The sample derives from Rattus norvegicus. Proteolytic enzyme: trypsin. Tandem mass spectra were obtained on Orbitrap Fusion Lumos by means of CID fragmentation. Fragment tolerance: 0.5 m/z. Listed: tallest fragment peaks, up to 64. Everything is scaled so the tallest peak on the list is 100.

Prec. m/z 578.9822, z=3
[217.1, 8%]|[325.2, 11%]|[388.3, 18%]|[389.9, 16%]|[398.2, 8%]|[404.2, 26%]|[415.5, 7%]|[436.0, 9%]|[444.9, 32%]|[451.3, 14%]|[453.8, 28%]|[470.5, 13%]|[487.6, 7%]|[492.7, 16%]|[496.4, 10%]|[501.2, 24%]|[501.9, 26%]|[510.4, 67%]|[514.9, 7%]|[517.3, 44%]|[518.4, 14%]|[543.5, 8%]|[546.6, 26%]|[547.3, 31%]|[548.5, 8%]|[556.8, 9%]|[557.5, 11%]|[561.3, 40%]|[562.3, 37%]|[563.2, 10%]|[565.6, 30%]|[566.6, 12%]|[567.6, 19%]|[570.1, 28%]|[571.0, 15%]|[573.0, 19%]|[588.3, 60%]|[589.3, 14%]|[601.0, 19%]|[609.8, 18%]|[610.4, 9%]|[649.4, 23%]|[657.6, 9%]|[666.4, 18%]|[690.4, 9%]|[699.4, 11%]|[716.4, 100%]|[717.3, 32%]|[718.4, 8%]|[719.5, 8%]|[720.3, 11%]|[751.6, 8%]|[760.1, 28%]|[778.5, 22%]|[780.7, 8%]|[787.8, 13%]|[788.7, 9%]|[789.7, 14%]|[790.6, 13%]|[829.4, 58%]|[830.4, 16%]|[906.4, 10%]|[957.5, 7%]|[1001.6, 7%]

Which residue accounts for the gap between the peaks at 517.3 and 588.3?
Between the peaks lies a gap of 71.0, matching alanine (A), for which the residue mass is 71.0.

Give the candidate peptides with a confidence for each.
SEK(tmtpro)EQLQALNDR (prob. 99%)

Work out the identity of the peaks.
b(2) 217.1; b(3)^2+ 325.2; b(4)^2+ 389.9; y(3) 404.2; y(7)^2+ 415.5; b(5)^2+ 453.8; b(6)^2+ 510.4; y(4) 517.3; y(4) isotope 518.4; prec-H2O^3+ 573.0; y(5) 588.3; y(5) isotope 589.3; b(8)-H2O^2+ 601.0; b(8)^2+ 609.8; b(3) 649.4; b(9)^2+ 666.4; y(6) 716.4; y(6) isotope 717.3; y(10)^2+ 760.1; b(4) 778.5; b(11)^2+ 780.7; y(7) 829.4; y(7) isotope 830.4; b(5) 906.4; y(8) 957.5; b(6)-H2O 1001.6

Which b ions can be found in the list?
b2, b3, b4, b5, b6, b8, b9 and b11.

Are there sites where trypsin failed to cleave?
1 skipped, after K3.